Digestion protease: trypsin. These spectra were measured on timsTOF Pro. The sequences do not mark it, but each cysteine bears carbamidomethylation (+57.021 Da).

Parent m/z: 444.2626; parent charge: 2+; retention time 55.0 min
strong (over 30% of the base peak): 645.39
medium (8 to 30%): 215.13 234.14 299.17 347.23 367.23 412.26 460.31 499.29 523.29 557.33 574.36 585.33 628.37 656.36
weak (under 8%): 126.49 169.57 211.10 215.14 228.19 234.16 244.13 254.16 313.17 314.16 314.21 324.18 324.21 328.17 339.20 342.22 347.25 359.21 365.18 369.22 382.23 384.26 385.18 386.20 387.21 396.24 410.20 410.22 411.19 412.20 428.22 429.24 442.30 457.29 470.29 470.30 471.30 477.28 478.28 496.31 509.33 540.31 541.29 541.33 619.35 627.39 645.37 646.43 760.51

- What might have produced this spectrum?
  EIANILSK - confident, 99%

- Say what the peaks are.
  * 234.14 = y2 +SK
* 347.23 = y3 +L
* 460.31 = y4 +I
* 574.36 = y5 +N
* 645.39 = y6 +A
* 428.22 = b4
* 541.29 = b5 +I
* 442.30 = y4-H2O
* 557.33 = y5-NH3
* 628.37 = y6-NH3
* 410.20 = b4-H2O
* 411.19 = b4-NH3
* 523.29 = b5-H2O
* 215.14 = a2
* 299.17 = internal IAN
* 314.21 = internal ILS
* 412.26 = internal IANI

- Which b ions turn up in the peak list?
  b4 and b5.

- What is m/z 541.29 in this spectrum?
  The ion b5 gives the peak at m/z 541.29; it corresponds to the first 5 residues (EIANI), charge 1+.

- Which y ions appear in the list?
  y2, y3, y4, y5 and y6.

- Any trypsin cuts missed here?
  Missed cleavages: none.